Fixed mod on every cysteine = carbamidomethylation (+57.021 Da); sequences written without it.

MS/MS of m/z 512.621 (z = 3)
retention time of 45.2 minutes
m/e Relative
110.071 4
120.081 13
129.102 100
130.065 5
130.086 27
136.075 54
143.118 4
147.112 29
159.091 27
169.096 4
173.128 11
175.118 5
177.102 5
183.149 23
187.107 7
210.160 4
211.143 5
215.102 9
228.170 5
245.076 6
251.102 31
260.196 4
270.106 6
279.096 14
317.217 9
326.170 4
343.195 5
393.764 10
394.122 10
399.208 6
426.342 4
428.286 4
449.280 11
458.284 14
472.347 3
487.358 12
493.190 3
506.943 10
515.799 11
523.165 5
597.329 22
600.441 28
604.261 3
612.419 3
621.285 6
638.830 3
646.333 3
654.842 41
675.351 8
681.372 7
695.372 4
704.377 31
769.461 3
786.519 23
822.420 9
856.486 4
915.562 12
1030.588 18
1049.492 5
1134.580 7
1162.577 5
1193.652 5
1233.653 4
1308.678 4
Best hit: KVDYDEWLK(+42.05)GLK
Confidence in the match: 90%
Other possibilities: none found
Elemental formula: C73H114N16O20
Theoretical neutral mass: 1534.8395 Da
Matched intensity: 81%
Backbone bonds with an ion: 11 of 11
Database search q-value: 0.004
Source protein: ferredoxin--NADP(+) reductase (PHATRDRAFT_23717, B7GCT8)
Order taken from the database: none
Fragment assignments:
y1-H2O: 129.102
y1-NH3: 130.086
imm. Y: 136.075
y1: 147.112
imm. W: 159.091
int. VD-CO: 187.107
b2-H2O: 210.160
b2-NH3: 211.143
int. VD: 215.102
b2: 228.170
int. DE: 245.076
int. DY-CO: 251.102
y2: 260.196
int. DY: 279.096
y3: 317.217
b3-NH3: 326.170
b3: 343.195
y6(2+): 393.764
int. DYD: 394.122
y7-H2O(2+): 449.280
y7(2+): 458.284
y4: 487.358
int. VDYD: 493.190
p-NH3(3+): 506.943
y8(2+): 515.799
int. DYDE: 523.165
y9(2+): 597.329
y5: 600.441
b5-NH3: 604.261
b5: 621.285
b10(2+): 638.830
y10-NH3(2+): 646.333
y10(2+): 654.842
b11(2+): 695.372
y11(2+): 704.377
y6: 786.519
y7: 915.562
y8: 1030.588
b8: 1049.492
y9: 1193.652
y10: 1308.678

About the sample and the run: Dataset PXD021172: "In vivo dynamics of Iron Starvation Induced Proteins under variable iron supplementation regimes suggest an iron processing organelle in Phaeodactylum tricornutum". Species of origin: Phaeodactylum tricornutum. The sample: material: cells. enzyme=trypsin. For these measurements the instrument was Q Exactive Plus.